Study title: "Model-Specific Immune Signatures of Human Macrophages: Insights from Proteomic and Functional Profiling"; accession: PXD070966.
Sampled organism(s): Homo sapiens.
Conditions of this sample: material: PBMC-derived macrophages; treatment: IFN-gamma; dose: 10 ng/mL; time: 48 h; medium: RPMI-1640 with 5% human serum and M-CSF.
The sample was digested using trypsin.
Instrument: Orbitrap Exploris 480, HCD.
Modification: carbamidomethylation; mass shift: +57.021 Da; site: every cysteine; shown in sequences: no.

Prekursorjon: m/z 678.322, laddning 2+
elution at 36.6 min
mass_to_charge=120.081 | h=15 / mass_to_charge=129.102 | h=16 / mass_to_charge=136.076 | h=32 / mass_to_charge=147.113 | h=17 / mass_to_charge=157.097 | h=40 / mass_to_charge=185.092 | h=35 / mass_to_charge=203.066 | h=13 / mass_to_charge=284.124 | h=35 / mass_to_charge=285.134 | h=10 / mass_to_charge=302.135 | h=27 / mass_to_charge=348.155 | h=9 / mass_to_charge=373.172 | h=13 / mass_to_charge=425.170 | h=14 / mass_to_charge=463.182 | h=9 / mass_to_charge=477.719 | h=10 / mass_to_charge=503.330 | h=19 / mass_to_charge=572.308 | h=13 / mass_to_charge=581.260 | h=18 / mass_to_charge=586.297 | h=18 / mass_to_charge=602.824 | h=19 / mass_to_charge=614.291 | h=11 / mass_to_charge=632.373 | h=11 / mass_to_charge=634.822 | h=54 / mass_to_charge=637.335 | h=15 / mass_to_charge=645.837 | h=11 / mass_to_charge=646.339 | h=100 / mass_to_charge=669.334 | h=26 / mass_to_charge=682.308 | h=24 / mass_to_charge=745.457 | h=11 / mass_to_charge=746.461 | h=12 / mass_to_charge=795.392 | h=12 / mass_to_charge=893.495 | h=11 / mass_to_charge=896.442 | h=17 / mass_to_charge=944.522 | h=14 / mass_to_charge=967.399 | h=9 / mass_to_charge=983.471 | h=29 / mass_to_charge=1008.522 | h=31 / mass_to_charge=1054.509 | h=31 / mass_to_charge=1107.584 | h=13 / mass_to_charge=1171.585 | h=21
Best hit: DSVASTITGVM(diox)DK (prob. 90%)
Formula: C54H94N14O24S
Monoisotopic mass: 1354.6286 Da
Share of listed intensity explained: 31%
Backbone bonds with an ion: 9 of 12
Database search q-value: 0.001
Stretches of unproven order: D1-S2, G9-V10, M11-D12
Fragment annotation: y1 at 147.113 | y3 at 425.170 | y5 at 581.260 | y6 at 682.308 | y7 at 795.392 | y8 at 896.442 | y9 at 983.471 | y10 at 1054.509 | b2 at 203.066 | b3 at 302.135 | b4 at 373.172 | y1-H2O at 129.102 | b3-H2O at 284.124